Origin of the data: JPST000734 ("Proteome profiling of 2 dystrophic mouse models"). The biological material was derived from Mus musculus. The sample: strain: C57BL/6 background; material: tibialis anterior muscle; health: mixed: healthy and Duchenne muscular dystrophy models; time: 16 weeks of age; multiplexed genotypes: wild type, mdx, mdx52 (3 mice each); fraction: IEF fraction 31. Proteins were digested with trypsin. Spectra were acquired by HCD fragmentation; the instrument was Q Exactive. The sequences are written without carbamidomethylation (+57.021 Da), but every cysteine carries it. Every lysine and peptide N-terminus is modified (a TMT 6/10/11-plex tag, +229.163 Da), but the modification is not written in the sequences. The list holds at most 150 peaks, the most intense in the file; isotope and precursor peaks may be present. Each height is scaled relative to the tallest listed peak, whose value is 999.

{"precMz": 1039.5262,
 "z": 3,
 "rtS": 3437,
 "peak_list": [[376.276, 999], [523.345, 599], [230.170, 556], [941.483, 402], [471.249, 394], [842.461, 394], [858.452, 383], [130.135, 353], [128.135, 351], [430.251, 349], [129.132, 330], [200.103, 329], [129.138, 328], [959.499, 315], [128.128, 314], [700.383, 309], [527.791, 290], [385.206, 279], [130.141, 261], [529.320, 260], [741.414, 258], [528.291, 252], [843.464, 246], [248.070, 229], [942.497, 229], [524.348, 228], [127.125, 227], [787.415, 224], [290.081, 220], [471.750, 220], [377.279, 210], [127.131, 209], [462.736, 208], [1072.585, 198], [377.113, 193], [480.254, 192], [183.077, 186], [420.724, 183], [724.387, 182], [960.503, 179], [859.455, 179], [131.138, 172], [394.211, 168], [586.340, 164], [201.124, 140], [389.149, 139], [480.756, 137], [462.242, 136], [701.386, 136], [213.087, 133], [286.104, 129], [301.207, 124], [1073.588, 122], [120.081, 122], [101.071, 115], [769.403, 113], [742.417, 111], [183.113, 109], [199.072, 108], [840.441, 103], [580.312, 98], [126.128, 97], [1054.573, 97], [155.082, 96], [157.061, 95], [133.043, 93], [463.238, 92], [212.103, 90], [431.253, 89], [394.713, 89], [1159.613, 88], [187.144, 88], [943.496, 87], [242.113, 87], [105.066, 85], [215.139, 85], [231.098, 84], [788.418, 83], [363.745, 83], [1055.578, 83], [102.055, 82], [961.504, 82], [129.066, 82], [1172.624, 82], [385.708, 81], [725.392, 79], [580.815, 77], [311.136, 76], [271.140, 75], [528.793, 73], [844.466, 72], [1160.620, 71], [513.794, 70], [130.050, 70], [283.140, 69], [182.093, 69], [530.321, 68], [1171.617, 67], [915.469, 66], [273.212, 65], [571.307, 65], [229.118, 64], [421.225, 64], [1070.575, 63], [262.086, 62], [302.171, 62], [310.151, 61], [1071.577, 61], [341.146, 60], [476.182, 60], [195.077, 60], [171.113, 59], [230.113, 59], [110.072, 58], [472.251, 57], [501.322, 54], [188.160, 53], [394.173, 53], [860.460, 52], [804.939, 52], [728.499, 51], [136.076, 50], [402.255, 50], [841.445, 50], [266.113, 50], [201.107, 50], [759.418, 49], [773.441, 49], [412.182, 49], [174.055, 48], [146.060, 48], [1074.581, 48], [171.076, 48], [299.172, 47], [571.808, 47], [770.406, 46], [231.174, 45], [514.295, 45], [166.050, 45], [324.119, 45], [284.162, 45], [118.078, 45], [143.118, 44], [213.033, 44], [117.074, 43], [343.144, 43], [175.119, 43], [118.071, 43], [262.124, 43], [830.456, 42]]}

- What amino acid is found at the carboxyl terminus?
  Lysine, symbol K.

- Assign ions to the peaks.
  376.28 y1, 523.35 y2, 741.41 y3, 842.46 y4, 1070.58 y6, 1171.62 y7, 301.21 b1, 430.25 b2, 529.32 b3, 586.34 b4, 700.38 b5, 787.42 b6, 858.45 b7, 959.50 b8, 1072.59 b9, 1159.61 b10, 724.39 y3-17, 769.40 b6-18, 840.44 b7-18, 941.48 b8-18, 1054.57 b9-18, 273.21 a1, 402.26 a2, 501.32 a3, 759.42 a6, 830.46 a7, 143.12 internal VA-28, 171.11 internal VA, 183.11 internal LS-18, 187.14 internal TL-28, 200.10 internal AQ, 201.12 internal LS, 212.10 internal QT-18, 213.09 internal TE-18, 215.14 internal TL, 229.12 internal EV, 230.11 internal QT, 231.10 internal TE, 248.07 internal SC, 262.09 internal CE-28, 271.14 internal VGN, 284.16 internal TLS-18, 290.08 internal CE, 299.17 internal VAQ, 302.17 internal TLS, 377.11 internal SCE, 389.15 internal CEV, 476.18 internal SCEV, 101.07 Imm-Q, 102.06 Imm-E, 120.08 Imm-F, 133.04 Imm-C(cam), 230.17 tag ion, 126.13 reporter, 127.13 reporter, 127.13 reporter, 128.13 reporter, 128.14 reporter, 129.13 reporter, 129.14 reporter, 130.14 reporter, 130.14 reporter, 131.14 reporter, 201.11 internal AQ iso1, 231.17 tag ion iso1, 377.28 y1 iso1, 431.25 b2 iso1, 524.35 y2 iso1, 530.32 b3 iso1, 701.39 b5 iso1, 725.39 y3-17 iso1, 742.42 y3 iso1, 770.41 b6-18 iso1, 788.42 b6 iso1, 841.45 b7-18 iso1, 843.46 y4 iso1, 844.47 y4 iso2, 859.46 b7 iso1, 860.46 b7 iso2, 960.50 b8 iso1, 961.50 b8 iso2, 1055.58 b9-18 iso1, 1071.58 y6 iso1, 1073.59 b9 iso1, 1160.62 b10 iso1, 1172.62 y7 iso1

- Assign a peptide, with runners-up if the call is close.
  - AEVGNSATLSCEVAQAQTEVTW(diox)FK: 90%

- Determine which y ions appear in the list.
  y1, y2, y3, y4, y6 and y7.